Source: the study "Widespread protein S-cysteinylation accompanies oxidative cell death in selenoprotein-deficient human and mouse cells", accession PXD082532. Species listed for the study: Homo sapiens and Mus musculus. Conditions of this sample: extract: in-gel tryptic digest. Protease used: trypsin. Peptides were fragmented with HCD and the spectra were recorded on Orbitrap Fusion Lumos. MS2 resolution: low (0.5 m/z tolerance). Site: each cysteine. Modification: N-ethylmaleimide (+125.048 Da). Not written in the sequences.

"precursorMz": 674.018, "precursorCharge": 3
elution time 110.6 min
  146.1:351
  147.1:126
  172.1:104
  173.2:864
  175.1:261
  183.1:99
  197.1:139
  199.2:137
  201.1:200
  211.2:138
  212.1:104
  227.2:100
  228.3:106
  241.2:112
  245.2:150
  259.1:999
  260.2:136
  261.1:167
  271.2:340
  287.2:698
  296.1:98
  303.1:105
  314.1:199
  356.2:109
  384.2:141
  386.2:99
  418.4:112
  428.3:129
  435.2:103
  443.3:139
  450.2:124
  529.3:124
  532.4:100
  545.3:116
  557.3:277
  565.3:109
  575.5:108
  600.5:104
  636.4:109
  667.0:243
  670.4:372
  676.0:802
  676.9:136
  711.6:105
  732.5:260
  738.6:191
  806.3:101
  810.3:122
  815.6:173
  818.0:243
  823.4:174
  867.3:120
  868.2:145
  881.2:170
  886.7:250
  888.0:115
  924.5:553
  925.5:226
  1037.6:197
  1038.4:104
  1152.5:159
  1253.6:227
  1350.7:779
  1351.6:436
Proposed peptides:
  (+26.02)-LFVGNLPTDITEEDFKR (85%)
  anything else (15%)
Share of listed intensity explained: 55%
Backbone bonds with an ion: 14 of 16
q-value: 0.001
Measured neutral mass: 2019.032 Da
What each peak is:
  259.1 a2
  676.0 y11++
  1350.7 y11
  287.2 b2
  924.5 y7
  1351.6 y11 iso1
  670.4 b6
  557.3 b5
  175.1 y1
  732.5 y12++
  818.0 y14++
  667.0 y11-H2O++
  1253.6 y10
  925.5 y7 iso1
  1037.6 y8
  823.4 y6
  1152.5 y9
  443.3 b4
  529.3 a5
  450.2 y3
  565.3 y4
  303.1 y2
  1038.4 y8 iso1
  435.2 b8++
  386.2 b3